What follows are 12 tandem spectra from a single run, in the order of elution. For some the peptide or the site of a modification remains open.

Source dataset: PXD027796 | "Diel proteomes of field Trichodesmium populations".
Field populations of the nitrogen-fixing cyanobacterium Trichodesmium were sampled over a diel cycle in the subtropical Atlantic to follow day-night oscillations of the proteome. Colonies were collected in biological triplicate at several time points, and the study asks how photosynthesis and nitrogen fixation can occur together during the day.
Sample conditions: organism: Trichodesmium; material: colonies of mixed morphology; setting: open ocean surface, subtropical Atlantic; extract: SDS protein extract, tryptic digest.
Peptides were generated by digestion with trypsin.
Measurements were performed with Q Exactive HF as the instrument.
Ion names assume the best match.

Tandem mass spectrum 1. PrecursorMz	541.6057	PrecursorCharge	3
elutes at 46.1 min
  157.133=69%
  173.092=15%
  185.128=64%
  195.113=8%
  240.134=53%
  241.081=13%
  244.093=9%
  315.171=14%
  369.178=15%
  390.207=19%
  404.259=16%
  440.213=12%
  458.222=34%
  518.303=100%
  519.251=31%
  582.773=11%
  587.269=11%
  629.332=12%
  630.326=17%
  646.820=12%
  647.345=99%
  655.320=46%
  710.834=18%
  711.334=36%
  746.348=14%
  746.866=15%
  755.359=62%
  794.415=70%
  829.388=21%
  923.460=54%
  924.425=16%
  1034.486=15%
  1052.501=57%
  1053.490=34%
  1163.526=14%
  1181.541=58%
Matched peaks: 157.133 is a2 | 185.128 is b2 | 244.093 is int. QS(fo) | 315.171 is y5-H2O^2 | 404.259 is y3 | 458.222 is int. AEKE | 629.332 is y5-H2O | 630.326 is y5-NH3 | 647.345 is y5 | 655.320 is y10^2 | 710.834 is y11-H2O^2 | 711.334 is y11-NH3^2 | 746.348 is y12-H2O^2 | 755.359 is y12^2 | 794.415 is y6 | 829.388 is b7 | 923.460 is y7 | 1034.486 is y8-H2O | 1052.501 is y8 | 1163.526 is y9-H2O | 1181.541 is y9
Interpretation: IAEKEEEFQS(fo)TRK
How sure: fair, 75%
Other possibilities: IAEKEEEFQST(fo)RK (speculative, 10%)
The peaks do not settle the modification site.

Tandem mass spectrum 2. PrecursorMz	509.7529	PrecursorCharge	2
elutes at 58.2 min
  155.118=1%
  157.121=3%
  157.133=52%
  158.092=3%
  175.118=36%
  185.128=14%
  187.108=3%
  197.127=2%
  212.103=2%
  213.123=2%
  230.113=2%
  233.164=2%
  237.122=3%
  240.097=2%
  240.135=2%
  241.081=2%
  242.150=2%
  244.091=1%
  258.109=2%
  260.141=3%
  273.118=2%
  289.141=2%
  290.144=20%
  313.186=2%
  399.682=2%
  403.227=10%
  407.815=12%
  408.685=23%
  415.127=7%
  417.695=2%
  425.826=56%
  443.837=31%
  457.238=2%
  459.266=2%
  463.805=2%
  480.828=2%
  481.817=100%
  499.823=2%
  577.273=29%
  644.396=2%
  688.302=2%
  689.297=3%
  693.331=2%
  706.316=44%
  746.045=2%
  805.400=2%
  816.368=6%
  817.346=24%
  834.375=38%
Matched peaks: 157.133 is a2 | 158.092 is y1-NH3 | 175.118 is y1 | 185.128 is b2 | 230.113 is int. QE-CO | 240.097 is int. QE-H2O | 242.150 is int. LQ | 258.109 is int. QE | 273.118 is y2-NH3 | 289.141 is y4^2 | 290.144 is y2 | 313.186 is b3 | 403.227 is y3 | 408.685 is y6-H2O^2 | 417.695 is y6^2 | 577.273 is y4 | 688.302 is y5-H2O | 689.297 is y5-NH3 | 706.316 is y5 | 816.368 is y6-H2O | 817.346 is y6-NH3 | 834.375 is y6
Interpretation: ALQEC(pam)IDR
How sure: good, 90%
PTMs: propionamide on C5
Precursor mass error: -0.1 ppm
Bonds covered: 6 of 7

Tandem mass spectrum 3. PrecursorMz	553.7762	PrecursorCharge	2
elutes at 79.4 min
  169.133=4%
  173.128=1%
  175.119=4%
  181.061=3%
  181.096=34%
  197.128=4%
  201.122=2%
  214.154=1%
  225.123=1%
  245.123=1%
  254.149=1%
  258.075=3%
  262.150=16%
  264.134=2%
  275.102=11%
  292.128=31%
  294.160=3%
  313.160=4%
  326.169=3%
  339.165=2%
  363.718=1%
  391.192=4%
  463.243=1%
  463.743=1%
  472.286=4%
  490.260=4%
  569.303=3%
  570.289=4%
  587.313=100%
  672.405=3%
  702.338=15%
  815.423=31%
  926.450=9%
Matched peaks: -
Interpretation: unknown

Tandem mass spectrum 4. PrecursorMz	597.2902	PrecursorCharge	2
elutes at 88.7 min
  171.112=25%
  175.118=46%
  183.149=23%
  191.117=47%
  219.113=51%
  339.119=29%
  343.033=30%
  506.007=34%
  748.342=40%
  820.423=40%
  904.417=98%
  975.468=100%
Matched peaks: 175.118 is y1 | 191.117 is a2 | 219.113 is b2 | 748.342 is y6 | 975.468 is y9
Interpretation: FAAGVNAC(cam)LDR
How sure: good, 90%
PTMs: carbamidomethylation on C8
Precursor mass error: -0.0 ppm
Bonds covered: 3 of 10
Cleavage: one end was not made by the enzyme

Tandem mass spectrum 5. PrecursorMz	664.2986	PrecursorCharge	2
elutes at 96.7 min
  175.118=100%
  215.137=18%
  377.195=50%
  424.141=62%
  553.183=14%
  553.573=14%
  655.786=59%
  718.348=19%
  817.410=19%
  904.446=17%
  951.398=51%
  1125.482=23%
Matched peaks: 175.118 is y1 | 377.195 is y3 | 424.141 is b4 | 553.183 is b5 | 655.786 is prec-NH3^2 | 904.446 is y8 | 951.398 is b9
Interpretation: NTADEVAVEAMR with a sodium ion in place of a proton (+21.982 Da) (unlocalised)
How sure: speculative, 25%
Other possibilities: something unlisted (fair, 75%)

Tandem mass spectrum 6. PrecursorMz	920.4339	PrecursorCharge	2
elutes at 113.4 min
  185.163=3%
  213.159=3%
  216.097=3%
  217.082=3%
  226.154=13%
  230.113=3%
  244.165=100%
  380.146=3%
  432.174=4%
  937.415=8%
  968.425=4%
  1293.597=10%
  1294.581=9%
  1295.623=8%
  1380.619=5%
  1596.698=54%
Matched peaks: 185.163 is int. LV-CO | 213.159 is int. LV | 216.097 is int. SQ | 217.082 is b2 | 226.154 is y2-H2O | 244.165 is y2 | 432.174 is b4 | 968.425 is y9 | 1293.597 is b12 | 1295.623 is y12 | 1596.698 is b15
Interpretation: TDSQLDLVAVNDTSDPK, carrying a sodium ion in place of a proton (+21.982 Da) at an undetermined site
How sure: tentative, 40%
Other possibilities: something unlisted (tentative, 60%)

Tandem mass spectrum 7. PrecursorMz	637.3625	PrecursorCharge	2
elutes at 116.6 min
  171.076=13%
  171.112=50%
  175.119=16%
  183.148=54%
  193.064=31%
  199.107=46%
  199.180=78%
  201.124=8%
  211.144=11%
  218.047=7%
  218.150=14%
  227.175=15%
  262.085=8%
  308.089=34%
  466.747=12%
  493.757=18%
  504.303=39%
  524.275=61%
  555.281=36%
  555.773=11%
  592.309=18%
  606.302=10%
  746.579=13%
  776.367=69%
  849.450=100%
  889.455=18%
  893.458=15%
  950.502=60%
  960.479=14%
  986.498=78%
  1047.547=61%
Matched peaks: 171.112 is int. PT-CO | 183.148 is int. IP-CO | 199.107 is int. PT | 199.180 is a2 | 201.124 is y2-NH3 | 211.144 is int. IP | 218.150 is y2 | 227.175 is b2 | 262.085 is int. C(pam)S | 466.747 is y9-H2O^2 | 524.275 is y10^2 | 592.309 is y5 | 849.450 is y8 | 950.502 is y9 | 1047.547 is y10
Interpretation: LIPTGSIC(pam)SIAK
How sure: tentative, 40%
Other possibilities: something unlisted (tentative, 60%)

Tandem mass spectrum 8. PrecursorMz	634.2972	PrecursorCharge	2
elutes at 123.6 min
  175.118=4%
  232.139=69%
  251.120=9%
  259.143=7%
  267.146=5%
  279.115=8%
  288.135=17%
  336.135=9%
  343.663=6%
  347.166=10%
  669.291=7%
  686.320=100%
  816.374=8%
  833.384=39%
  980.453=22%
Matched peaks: 175.118 is y1 | 232.139 is y2 | 251.120 is int. MF-CO | 279.115 is int. MF | 288.135 is b3 | 336.135 is int. GMF | 343.663 is y6^2 | 347.166 is y3 | 669.291 is y6-NH3 | 686.320 is y6 | 833.384 is y7 | 980.453 is y8
Interpretation: VGMFFPNQN(deam)GR
How sure: firm, 99%
PTMs: deamidation on N9
Precursor mass error: -1.3 ppm
Bonds covered: 6 of 10

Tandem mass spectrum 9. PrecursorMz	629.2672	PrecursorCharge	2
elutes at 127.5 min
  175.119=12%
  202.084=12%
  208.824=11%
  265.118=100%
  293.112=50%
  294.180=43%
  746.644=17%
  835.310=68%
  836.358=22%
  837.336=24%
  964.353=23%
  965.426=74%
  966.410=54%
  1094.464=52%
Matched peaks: 265.118 is a2 | 293.112 is b2 | 294.180 is y2 | 835.310 is b6 | 964.353 is b7 | 965.426 is y7 | 1094.464 is y8
Interpretation: YEELYDEFK, carrying a sodium ion in place of a proton (+21.982 Da) at an undetermined site
How sure: good, 90%

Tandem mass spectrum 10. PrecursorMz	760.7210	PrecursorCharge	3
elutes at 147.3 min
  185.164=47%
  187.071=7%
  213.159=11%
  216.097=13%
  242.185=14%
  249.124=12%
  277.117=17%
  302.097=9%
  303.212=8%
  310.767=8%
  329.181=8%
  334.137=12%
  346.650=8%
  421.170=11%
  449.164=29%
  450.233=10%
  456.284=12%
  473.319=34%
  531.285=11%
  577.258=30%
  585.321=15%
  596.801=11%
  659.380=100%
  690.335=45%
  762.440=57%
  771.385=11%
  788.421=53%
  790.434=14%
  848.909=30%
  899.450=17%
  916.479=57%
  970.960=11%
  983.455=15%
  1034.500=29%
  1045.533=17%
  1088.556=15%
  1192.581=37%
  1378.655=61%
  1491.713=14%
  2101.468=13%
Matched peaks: 185.164 is a2 | 187.071 is int. EG | 213.159 is b2 | 249.124 is int. EF-CO | 277.117 is int. EF | 302.097 is int. DEG | 450.233 is y8-NH3^2 | 456.284 is b4 | 585.321 is b5 | 596.801 is y10^2 | 659.380 is y6 | 771.385 is y7-NH3 | 788.421 is y7 | 899.450 is y8-NH3 | 916.479 is y8 | 1034.500 is y18^2 | 1045.533 is y9 | 1088.556 is b10 | 1192.581 is y10 | 1378.655 is y12 | 1491.713 is y13
Interpretation: VLKDEGFIGEFEQEGEGIK(fo)K
How sure: good, 85%
Other possibilities: something unlisted (speculative, 15%)
PTMs: formylation on K19
Precursor mass error: +4.0 ppm
Bonds covered: 10 of 19

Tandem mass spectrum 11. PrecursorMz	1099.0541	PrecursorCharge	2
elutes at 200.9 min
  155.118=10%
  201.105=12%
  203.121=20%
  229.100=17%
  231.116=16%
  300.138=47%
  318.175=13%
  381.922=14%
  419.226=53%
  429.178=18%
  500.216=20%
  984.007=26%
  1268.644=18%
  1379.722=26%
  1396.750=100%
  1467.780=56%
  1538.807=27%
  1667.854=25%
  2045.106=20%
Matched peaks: 201.105 is int. MP-CO | 203.121 is a2 | 229.100 is int. MP | 231.116 is b2 | 300.138 is int. PMA | 318.175 is y3 | 419.226 is y4 | 429.178 is int. PMAE | 500.216 is int. PMAEA | 984.007 is y19^2 | 1379.722 is y13-NH3 | 1396.750 is y13 | 1467.780 is y14 | 1538.807 is y15 | 1667.854 is y16
Interpretation: VMPMAEAAPLGDLFITVTGNK with a sodium ion in place of a proton (+21.982 Da) (unlocalised)
How sure: tentative, 40%
Other possibilities: something unlisted (tentative, 60%)

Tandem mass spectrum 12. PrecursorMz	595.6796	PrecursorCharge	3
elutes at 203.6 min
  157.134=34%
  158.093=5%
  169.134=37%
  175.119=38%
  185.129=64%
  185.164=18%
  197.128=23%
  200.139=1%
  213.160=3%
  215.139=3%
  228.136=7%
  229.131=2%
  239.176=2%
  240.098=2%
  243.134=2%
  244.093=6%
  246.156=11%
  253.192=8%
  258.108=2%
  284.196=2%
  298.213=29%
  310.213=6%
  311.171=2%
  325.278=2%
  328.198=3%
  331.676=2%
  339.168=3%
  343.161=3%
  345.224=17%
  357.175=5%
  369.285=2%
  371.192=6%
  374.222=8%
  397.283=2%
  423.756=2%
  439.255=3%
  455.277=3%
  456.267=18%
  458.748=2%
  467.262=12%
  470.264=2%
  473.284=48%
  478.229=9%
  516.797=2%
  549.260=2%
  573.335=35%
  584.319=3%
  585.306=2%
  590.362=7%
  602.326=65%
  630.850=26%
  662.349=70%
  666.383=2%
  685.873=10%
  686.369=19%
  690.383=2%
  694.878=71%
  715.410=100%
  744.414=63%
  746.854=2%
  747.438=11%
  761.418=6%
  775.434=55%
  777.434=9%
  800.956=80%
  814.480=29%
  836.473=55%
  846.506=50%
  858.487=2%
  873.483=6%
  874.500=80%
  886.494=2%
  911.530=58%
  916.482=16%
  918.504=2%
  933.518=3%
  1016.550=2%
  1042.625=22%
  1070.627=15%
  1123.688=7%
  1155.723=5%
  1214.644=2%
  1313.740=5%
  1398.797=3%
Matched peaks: 157.134 is a2 | 158.093 is y1-NH3 | 169.134 is int. VP-CO | 175.119 is y1 | 185.129 is b2 | 185.164 is int. LV-CO | 197.128 is int. VP | 200.139 is int. VQ-CO | 213.160 is int. LV | 215.139 is int. LE-CO | 228.136 is int. VQ | 229.131 is y2-NH3 | 240.098 is int. EQ-H2O | 243.134 is int. LE | 246.156 is y2 | 258.108 is int. EQ | 284.196 is int. ALV | 298.213 is b3 | 310.213 is int. LVP | 328.198 is y3-NH3 | 339.168 is int. EQV-H2O | 345.224 is y3 | 357.175 is int. EQV | 369.285 is a4 | 371.192 is int. LEQ | 397.283 is b4 | 439.255 is int. PVLE | 456.267 is y8^2 | 470.264 is int. VLEQ | 473.284 is y4 | 478.229 is int. LVQD(na) | 584.319 is y5-H2O | 602.326 is y5 | 630.850 is y11^2 | 662.349 is b6 | 666.383 is int. PVLEQV | 685.873 is y12-H2O^2 | 686.369 is y12-NH3^2 | 694.878 is y12^2 | 715.410 is y6 | 744.414 is y13^2 | 747.438 is a7 | 775.434 is b7 | 800.956 is y14^2 | 814.480 is y7 | 836.473 is y15^2 | 846.506 is a8 | 874.500 is b8 | 911.530 is y8 | 1042.625 is a10 | 1070.627 is b10 | 1123.688 is y10
Interpretation: IALVQDLVPVLEQVAR plus a sodium ion in place of a proton (+21.982 Da), site not determined
How sure: good, 90%